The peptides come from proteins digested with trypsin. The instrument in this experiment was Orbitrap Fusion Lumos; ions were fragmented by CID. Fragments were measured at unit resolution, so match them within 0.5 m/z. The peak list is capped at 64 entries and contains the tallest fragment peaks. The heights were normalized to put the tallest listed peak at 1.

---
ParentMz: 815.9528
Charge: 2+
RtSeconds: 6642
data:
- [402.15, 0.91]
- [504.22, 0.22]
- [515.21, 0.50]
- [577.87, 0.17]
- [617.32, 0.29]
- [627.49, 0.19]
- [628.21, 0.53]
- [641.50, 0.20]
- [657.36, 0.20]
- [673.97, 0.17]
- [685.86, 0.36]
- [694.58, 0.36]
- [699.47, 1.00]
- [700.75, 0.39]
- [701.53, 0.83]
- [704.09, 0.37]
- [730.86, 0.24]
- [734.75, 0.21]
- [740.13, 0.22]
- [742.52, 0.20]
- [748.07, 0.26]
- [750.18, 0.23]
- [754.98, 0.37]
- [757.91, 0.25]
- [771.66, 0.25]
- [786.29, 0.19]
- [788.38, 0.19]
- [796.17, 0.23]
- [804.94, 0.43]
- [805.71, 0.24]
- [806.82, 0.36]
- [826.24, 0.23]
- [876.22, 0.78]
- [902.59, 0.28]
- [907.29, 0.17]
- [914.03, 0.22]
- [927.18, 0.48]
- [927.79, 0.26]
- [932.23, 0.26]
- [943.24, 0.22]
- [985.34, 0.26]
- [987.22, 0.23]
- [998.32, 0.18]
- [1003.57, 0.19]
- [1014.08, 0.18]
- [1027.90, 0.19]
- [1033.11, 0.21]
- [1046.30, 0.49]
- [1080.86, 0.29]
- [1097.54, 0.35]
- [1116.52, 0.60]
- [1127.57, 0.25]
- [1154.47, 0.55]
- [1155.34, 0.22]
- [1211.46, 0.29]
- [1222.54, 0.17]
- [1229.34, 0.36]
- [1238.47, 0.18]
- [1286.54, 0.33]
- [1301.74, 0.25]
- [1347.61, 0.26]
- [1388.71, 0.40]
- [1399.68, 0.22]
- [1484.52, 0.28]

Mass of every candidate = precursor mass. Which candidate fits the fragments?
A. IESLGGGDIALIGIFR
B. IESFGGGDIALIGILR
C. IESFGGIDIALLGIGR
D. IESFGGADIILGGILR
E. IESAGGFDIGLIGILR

C

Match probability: 90%
Annotated peaks: {"402.15": "y(4)", "515.21": "y(5)", "577.87": "y(12)^2", "628.21": "y(6)", "699.47": "y(7)", "704.09": "b(7)", "806.82": "prec-18^2", "927.18": "y(9)", "932.23": "b(9)", "985.34": "b(10)-18", "1003.57": "b(10)", "1097.54": "y(11)", "1116.52": "b(11)", "1154.47": "y(12)", "1155.34": "y(12) M+1", "1211.46": "b(12)-18", "1229.34": "b(12)", "1286.54": "b(13)", "1301.74": "y(13)", "1388.71": "y(14)", "1399.68": "b(14)"}